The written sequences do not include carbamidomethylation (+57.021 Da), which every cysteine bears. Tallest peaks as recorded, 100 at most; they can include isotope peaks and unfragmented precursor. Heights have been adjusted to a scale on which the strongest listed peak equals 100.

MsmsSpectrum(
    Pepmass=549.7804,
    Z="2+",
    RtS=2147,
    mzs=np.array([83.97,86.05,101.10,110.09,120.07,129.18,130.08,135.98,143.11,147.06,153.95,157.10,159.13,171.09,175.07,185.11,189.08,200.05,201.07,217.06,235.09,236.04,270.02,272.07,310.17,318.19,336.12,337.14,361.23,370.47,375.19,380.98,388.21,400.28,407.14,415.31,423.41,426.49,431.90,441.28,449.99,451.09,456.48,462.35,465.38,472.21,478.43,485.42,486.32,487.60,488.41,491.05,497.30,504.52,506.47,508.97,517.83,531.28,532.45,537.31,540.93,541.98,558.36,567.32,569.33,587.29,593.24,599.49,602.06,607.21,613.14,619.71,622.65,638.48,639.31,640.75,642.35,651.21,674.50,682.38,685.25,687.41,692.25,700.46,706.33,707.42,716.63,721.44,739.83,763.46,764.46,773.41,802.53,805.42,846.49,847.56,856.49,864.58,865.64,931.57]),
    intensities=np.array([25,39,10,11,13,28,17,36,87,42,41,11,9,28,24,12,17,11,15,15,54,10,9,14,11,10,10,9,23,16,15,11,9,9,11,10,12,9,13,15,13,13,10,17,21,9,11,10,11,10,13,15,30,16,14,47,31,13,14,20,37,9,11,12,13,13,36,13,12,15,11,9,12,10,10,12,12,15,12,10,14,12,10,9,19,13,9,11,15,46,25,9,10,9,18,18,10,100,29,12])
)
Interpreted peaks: y1 +K 147.06 | y3 +TL 361.23 | y4 +T 462.35 | y5 +M 593.24 | y6 +L 706.33 | y7 +G 763.46 | y8 +T 864.58 | b2 +SM[Oxidation] 235.09 | b3 +T 336.12 | y8-18 846.49 | b2-18 217.06 | b3-18 318.19 | b4-18 375.19 | p-18^2 540.93 | L/I immonium 86.05 | y7 13C 764.46 | y8 13C 865.64
Proposed peptide: SM[Oxidation]TGLMTTLK (99%)
Formula: C45H83N11O16S2; Theoretical neutral mass: 1097.5461 Da; Precursor error: +0.2 ppm; Intensity explained: 30%; Backbone bonds with an ion: 7 of 9; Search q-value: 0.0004; Protein's organism: Toxoplasma gondii; Neutral mass: 1097.546 Da; Stretches of unproven order: S1-M2, T8-L9

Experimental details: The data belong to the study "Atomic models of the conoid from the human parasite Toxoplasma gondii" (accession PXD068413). The sample was obtained from Toxoplasma gondii. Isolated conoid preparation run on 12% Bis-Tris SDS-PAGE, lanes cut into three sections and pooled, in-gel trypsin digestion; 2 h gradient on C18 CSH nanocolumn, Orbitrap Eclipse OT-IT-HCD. The digesting enzyme was trypsin. Spectrometer: Orbitrap Eclipse. MS2 resolution: low (0.5 m/z tolerance).